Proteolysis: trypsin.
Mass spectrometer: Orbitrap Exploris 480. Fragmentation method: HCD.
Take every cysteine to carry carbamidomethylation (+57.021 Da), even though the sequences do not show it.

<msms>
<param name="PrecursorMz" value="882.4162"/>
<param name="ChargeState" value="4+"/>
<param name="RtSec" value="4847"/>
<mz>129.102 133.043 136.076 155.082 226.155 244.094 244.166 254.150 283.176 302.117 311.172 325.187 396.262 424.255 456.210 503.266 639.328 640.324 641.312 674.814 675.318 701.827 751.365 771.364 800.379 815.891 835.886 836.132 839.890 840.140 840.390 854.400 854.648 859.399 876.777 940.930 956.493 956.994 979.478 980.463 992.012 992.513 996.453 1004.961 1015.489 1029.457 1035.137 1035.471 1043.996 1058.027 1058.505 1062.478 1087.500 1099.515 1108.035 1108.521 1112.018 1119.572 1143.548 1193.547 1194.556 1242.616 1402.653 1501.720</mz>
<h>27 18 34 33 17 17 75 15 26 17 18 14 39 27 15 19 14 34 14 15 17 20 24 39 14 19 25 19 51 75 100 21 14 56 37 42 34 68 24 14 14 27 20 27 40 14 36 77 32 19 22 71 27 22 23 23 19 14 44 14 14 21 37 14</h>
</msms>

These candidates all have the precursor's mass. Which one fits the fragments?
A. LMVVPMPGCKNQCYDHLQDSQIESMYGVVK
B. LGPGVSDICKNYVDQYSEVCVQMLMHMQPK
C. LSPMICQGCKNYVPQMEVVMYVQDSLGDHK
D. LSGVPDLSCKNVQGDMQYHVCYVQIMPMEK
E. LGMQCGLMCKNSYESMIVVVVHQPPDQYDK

B, LGPGVSDICKNYVDQYSEVCVQMLMHMQPK.

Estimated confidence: 99%
Peak annotations: y2+ = 244.166, y4+ = 503.266, y5+ = 640.324, y6+ = 771.364, y8+ = 1015.489, y9+ = 1143.548, y10+ = 1242.616, y11+ = 1402.653, y11++ = 701.827, y12+ = 1501.720, y12++ = 751.365, y13++ = 815.891, y14++ = 859.399, y15++ = 940.930, y16++ = 1004.961, y17++ = 1062.478, y18++ = 1112.018, y19++ = 1193.547, y25+++ = 1035.137, y28++++ = 839.890, b4+ = 325.187, b5+ = 424.255, y1-H2O+ = 129.102, y2-H2O+ = 226.155, y16-NH3++ = 996.453, a5+ = 396.262, int(PGV) = 254.150, int(GPGV) = 311.172, int(PGVSD) = 456.210, imm C(cam) = 133.043, imm Y = 136.076, y28++++ M+1 = 840.140, y28++++ M+2 = 840.390, y25+++ M+1 = 1035.471